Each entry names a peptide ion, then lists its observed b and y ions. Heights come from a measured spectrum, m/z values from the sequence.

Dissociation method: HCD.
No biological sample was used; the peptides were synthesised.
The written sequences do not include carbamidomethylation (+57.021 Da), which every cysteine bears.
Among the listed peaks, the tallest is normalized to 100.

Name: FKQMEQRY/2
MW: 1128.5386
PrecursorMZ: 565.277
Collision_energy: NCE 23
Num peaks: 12
182.0812 4 y1
276.1707 54 b2
338.1823 3 y2
404.2292 16 b3
466.2408 18 y3
474.7396 13 b7²⁺
491.7424 23 y7²⁺
535.2697 3 b4
595.2834 15 y4
664.3123 11 b5
726.3239 37 y5
854.3825 100 y6

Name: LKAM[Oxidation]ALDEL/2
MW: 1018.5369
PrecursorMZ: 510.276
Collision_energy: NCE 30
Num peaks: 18
132.1019 100 y1
242.1863 16 b2
261.1445 9 y2
266.1516 2 b5²⁺
313.2234 3 b3
322.6936 2 b6²⁺
376.1714 9 y3
380.2071 14 b7²⁺
444.7284 6 b8²⁺
460.2588 15 b4
489.2555 4 y4
531.2960 23 b5
560.2926 5 y5
644.3800 33 b6
759.4069 70 b7
778.3651 3 y7
888.4495 71 b8
906.4601 8 y8

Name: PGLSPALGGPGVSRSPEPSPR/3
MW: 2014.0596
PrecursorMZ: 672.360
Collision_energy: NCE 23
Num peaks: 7
268.1656 10 b3
355.1976 30 b4
690.3549 20 y14²⁺
780.4125 10 b17²⁺
830.9419 100 y17²⁺
874.4579 30 y18²⁺
959.5107 10 y20²⁺

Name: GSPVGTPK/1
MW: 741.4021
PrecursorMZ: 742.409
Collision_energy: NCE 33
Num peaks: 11
147.1128 9 y1
242.1135 7 b3
244.1656 100 y2
341.1819 8 b4
345.2133 16 y3
398.2034 9 b5
402.2347 20 y4
499.2511 40 b6
501.3031 2 y5
598.3559 42 y6
685.3879 4 y7

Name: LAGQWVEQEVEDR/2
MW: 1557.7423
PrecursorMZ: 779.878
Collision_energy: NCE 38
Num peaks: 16
175.1190 85 y1
185.1284 68 b2
242.1499 12 b3
290.1459 44 y2
370.2085 13 b4
419.1885 21 y3
518.2569 35 y4
556.2878 8 b5
647.2995 22 y5
775.3581 45 y6
904.4007 100 y7
1003.4691 89 y8
1189.5483 64 y9
1317.6069 2 y10
1374.6284 11 y11
1445.6655 4 y12

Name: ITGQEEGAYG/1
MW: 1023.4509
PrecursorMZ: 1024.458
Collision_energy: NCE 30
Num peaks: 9
215.1390 54 b2
239.1026 57 y2
400.2191 43 b4
496.2038 21 y5
529.2617 79 b5
658.3043 55 b6
715.3257 60 b7
786.3629 100 b8
949.4261 36 b9

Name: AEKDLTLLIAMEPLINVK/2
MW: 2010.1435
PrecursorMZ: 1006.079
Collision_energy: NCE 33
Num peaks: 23
147.1128 23 y1
201.0870 6 b2
246.1812 10 y2
329.1819 8 b3
360.2242 43 y3
444.2089 41 b4
473.3082 25 y4
557.2930 33 b5
658.3406 21 b6
683.4450 100 y6
771.4247 27 b7
812.4876 16 y7
884.5088 34 b8
943.5281 33 y8
997.5928 24 b9
1014.5652 73 y9
1068.6299 11 b10
1127.6493 70 y10
1199.6704 4 b11
1240.7334 48 y11
1328.7130 7 b12
1353.8174 24 y12
1454.8651 28 y13

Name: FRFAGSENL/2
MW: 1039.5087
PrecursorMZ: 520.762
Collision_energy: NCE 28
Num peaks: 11
132.1019 28 y1
246.1448 27 y2
304.1768 8 b2
375.1874 8 y3
398.1928 8 b7²⁺
455.2143 13 b8²⁺
522.2823 18 b4
579.3038 19 b5
666.3358 35 b6
795.3784 100 b7
909.4213 65 b8

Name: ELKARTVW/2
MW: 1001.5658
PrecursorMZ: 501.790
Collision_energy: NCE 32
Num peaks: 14
205.0972 45 y1
243.1339 8 b2
304.1656 4 y2
350.2110 5 b6²⁺
380.7269 38 y6²⁺
399.7452 11 b7²⁺
437.2689 17 y7²⁺
442.2660 4 b4
561.3143 17 y4
632.3515 94 y5
699.4148 5 b6
760.4464 100 y6
798.4832 19 b7
873.5305 5 y7